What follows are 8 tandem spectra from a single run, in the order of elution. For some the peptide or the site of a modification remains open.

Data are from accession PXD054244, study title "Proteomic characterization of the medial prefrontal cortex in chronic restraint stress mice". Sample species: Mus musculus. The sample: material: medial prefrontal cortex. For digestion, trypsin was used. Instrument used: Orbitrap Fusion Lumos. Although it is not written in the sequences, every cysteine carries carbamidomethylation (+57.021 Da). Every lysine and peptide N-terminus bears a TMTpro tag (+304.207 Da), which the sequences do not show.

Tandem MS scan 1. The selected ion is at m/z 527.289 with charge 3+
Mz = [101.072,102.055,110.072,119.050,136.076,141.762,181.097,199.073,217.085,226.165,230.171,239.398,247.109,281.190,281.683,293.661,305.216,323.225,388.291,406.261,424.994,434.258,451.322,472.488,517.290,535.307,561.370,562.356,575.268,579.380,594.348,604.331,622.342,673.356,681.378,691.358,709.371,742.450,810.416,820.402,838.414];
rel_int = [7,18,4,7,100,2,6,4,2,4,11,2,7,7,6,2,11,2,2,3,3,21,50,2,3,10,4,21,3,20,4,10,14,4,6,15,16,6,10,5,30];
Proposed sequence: ETSSEYQK (almost certain, 99%)
Formula: C56[13C]14H112N12[15N]4O24; Intensity explained: 86%; From protein: Histamine N-methyltransferase (Hnmt, Q91VF2); Measured neutral mass: 1578.845 Da; Order not fixed by the main ion series: none
Interpreted peaks: 136.076 (Imm-Y), 451.322 (y1), 838.414 (b5), 562.356 (y2-NH3), 434.258 (b1), 579.380 (y2), 102.055 (Imm-E), 709.371 (b4), 691.358 (b4-H2O), 622.342 (b3), 305.216 (intact tag), 810.416 (a5), 535.307 (b2), 604.331 (b3-H2O), 101.072 (Imm-Q), 681.378 (a4), 281.683 (y2-NH3(2+)), 742.450 (y3), 820.402 (b5-H2O), 199.073 (int(SE-H2O)), 226.165 (y1(2+)), 561.370 (y2-H2O), 594.348 (a3), 517.290 (b2-H2O), 406.261 (a1), 217.085 (int(SE))

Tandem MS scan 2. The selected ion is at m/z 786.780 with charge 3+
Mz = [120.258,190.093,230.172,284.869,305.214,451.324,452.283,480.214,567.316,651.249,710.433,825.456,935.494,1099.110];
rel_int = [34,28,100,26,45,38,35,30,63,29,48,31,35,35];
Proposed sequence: FDVGTNKYDTSAK (highly likely, 90%)
Formula: C87[13C]21H171N19[15N]6O32; Intensity explained: 45%; From protein: Phosphatidylinositol 4,5-bisphosphate 5-phosphatase A (Inpp5j, P59644); Measured neutral mass: 2357.318 Da; Order not fixed by the main ion series: V3-Y8, T10-A12
Interpreted peaks: 567.316 (b2), 710.433 (y4), 305.214 (intact tag), 451.324 (y1), 452.283 (b1), 825.456 (y5)

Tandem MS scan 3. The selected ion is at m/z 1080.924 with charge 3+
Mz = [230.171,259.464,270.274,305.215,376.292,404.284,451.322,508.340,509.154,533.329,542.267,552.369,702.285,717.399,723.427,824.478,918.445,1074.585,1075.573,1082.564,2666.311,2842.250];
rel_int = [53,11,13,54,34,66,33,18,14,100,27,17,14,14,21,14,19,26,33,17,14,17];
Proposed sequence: VEPSLEDLPAKENQEETGNTK (highly likely, 90%)
Formula: C121[13C]21H233N29[15N]6O49; Intensity explained: 68%; From protein: Ermin (Ermn, Q5EBJ4); Measured neutral mass: 3239.750 Da; Order not fixed by the main ion series: P3-S4, L5-D7, L8-Q14, G18-N19
Interpreted peaks: 533.329 (b2), 404.284 (b1), 305.215 (intact tag), 376.292 (a1), 1075.573 (y14-NH3(2+)), 451.322 (y1), 1074.585 (b7), 723.427 (y4), 1082.564 (y7), 552.369 (y2), 717.399 (b4), 824.478 (y5)

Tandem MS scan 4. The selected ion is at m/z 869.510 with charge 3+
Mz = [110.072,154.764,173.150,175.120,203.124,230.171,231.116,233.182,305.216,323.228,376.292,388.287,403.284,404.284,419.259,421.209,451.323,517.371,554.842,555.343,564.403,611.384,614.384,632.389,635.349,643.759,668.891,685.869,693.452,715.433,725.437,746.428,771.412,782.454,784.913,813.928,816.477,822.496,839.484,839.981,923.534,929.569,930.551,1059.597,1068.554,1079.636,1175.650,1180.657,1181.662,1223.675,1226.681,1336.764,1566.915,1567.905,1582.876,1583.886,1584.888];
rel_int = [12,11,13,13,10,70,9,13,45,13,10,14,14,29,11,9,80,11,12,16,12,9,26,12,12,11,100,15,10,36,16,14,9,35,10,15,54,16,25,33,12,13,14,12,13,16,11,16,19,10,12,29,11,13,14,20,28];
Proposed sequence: NKQELDINNITTYK (almost certain, 99%)
Formula: C97[13C]21H195N23[15N]6O35; Intensity explained: 47%; From protein: Calbindin (Calb1, P12658); Measured neutral mass: 2605.508 Da; Order not fixed by the main ion series: K2-E4
Interpreted peaks: 668.891 (b6(2+)), 451.323 (y1), 816.477 (y4), 305.216 (intact tag), 715.433 (y3), 782.454 (b8(2+)), 839.981 (b9(2+)+i), 1336.764 (b6), 614.384 (y2), 839.484 (b9(2+)), 725.437 (b7(2+)), 555.343 (b4(2+)+i), 929.569 (y5), 554.842 (b4(2+)), 419.259 (b1), 611.384 (b5(2+))

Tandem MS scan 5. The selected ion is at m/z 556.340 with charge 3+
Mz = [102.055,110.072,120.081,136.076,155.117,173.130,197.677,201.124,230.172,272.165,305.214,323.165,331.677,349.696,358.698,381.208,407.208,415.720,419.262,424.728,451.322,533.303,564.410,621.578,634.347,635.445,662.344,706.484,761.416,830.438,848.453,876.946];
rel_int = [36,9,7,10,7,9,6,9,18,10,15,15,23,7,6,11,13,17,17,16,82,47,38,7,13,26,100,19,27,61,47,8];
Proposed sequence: NNEVSLAALK (almost certain, 99%)
Formula: C61[13C]14H129N15[15N]4O22; Intensity explained: 76%; From protein: Protein MON2 homolog (Mon2, Q80TL7); Measured neutral mass: 1665.998 Da; Order not fixed by the main ion series: none
Interpreted peaks: 662.344 (b3), 451.322 (y1), 830.438 (b5-H2O), 533.303 (b2), 848.453 (b5), 564.410 (y2), 102.055 (Imm-E), 761.416 (b4), 635.445 (y3), 706.484 (y4), 419.262 (b1), 305.214 (intact tag), 634.347 (a3), 272.165 (int(SLA)), 201.124 (int(SL)), 173.130 (int(SL-CO))

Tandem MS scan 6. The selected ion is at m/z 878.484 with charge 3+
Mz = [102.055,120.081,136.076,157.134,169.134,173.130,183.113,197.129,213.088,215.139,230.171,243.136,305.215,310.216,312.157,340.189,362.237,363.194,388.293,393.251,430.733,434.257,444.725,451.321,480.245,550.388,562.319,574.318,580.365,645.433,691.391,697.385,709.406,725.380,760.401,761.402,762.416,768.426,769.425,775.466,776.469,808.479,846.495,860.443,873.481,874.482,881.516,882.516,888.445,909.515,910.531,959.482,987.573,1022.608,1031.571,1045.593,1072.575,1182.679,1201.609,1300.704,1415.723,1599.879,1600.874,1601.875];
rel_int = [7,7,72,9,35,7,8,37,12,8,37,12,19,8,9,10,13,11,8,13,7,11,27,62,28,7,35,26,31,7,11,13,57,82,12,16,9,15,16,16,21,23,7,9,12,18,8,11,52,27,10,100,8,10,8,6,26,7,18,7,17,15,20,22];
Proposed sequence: EQYYAIEVDPVLTVEEK (almost certain, 99%)
Formula: C108[13C]14H191N21[15N]4O38; Intensity explained: 60%; Measured neutral mass: 2632.430 Da; Order not fixed by the main ion series: V8-V11
Interpreted peaks: 959.482 (b5), 725.380 (b3), 136.076 (Imm-Y), 451.321 (y1), 709.406 (y3), 888.445 (b4), 197.129 (int(PV)), 562.319 (b2), 169.134 (int(PV-CO)), 580.365 (y2), 909.515 (y5), 1072.575 (b6), 808.479 (y4), 305.215 (intact tag), 1201.609 (b7), 697.385 (a3), 243.136 (int(IE)), 213.088 (int(DP)), 434.257 (b1), 691.391 (y3-H2O), 1022.608 (y6), 312.157 (int(VDP)), 310.216 (int(PVL)), 215.139 (int(LT)), 102.055 (Imm-E)
Probably mixed in: GPDWILGEMK/2 at m/z 877.49, with 574.318 (b3), 760.401 (b4), 768.426 (y4), 873.481 (b5), 881.516 (y5)

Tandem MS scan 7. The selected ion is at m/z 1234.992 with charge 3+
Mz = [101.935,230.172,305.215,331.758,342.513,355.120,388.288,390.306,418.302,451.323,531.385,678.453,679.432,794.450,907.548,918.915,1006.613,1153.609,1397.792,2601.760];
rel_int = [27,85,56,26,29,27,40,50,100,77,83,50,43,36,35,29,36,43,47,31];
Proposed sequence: ILFYDSEQDKEQSNPYMVLDIDK (highly likely, 90%)
Formula: C148[13C]21H263N31[15N]6O52S; Intensity explained: 69%; From protein: Rho-associated protein kinase 2 (Rock2, P70336); Measured neutral mass: 3701.954 Da; Order not fixed by the main ion series: Y4-N14, P15-M17, I21-D22
Interpreted peaks: 418.302 (b1), 531.385 (b2), 451.323 (y1), 305.215 (intact tag), 678.453 (b3), 390.306 (a1), 1397.792 (y9), 1153.609 (b14(2+)), 679.432 (y3), 794.450 (y4), 1006.613 (y6), 907.548 (y5)

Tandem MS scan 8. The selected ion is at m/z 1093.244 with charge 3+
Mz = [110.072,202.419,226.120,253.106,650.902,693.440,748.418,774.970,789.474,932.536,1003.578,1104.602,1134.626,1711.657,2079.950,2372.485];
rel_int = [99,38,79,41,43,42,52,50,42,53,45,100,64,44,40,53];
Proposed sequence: TVENLAAMPTVFMEHVVPQDANQK (about even, 60%)
Measured neutral mass: 3276.710 Da
Interpreted peaks: 1104.602 (y7), 110.072 (Imm-H), 226.120 (int(PQ)), 1134.626 (b8), 932.536 (b6), 748.418 (b4), 1003.578 (b7)